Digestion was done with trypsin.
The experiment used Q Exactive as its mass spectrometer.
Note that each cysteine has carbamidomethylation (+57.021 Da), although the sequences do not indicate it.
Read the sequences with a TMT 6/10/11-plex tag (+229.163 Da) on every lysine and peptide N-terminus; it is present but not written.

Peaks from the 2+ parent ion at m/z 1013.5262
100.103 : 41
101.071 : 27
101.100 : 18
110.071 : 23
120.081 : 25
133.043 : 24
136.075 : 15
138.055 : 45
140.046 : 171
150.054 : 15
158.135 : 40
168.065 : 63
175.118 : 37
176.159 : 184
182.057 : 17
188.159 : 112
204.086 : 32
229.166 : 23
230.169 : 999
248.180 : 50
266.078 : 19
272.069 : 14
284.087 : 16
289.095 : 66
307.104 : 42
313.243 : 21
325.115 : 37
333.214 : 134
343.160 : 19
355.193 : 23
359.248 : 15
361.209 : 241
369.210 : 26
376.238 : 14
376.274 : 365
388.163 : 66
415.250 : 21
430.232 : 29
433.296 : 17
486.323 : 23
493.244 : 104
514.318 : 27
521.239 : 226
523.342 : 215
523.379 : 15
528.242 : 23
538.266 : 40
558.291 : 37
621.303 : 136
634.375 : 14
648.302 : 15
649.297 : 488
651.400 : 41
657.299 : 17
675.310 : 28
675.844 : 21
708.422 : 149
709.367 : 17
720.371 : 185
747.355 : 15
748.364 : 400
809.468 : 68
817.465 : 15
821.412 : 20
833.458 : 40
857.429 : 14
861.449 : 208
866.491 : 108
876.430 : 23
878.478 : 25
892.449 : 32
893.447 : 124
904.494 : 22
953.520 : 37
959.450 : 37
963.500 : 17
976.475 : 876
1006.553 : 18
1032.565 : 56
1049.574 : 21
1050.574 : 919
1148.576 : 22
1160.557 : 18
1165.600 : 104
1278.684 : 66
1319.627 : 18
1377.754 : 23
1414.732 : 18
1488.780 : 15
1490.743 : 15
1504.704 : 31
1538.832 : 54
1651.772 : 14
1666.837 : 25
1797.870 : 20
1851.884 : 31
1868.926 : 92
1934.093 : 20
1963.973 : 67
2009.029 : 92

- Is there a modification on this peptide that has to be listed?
  No reportable modification.

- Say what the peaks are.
  101.071 immonium Q, 120.081 immonium F, 133.043 immonium C(cam), 230.169 tag ion, 289.095 internal CQ, 333.214 a1, 343.160 internal PSGT, 359.248 y1-NH3, 361.209 b1, 376.274 y1, 388.163 internal CQV, 493.244 a2, 521.239 b2, 523.342 y2, 528.242 internal PSGTGQ, 621.303 a3, 634.375 y3-NH3, 649.297 b3, 651.400 y3, 708.422 y4, 720.371 a4, 748.364 b4, 809.468 y5, 833.458 a5, 861.449 b5, 866.491 y6, 953.520 y7, 959.450 b6-NH3, 976.475 b6, 1032.565 y8-H2O, 1050.574 y8, 1148.576 y9-NH3, 1160.557 b8, 1165.600 y9, 1278.684 y10, 1377.754 y11, 1488.780 y12-NH3

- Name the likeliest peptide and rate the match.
  MCQVIDPSGTGQFK
Match confidence: high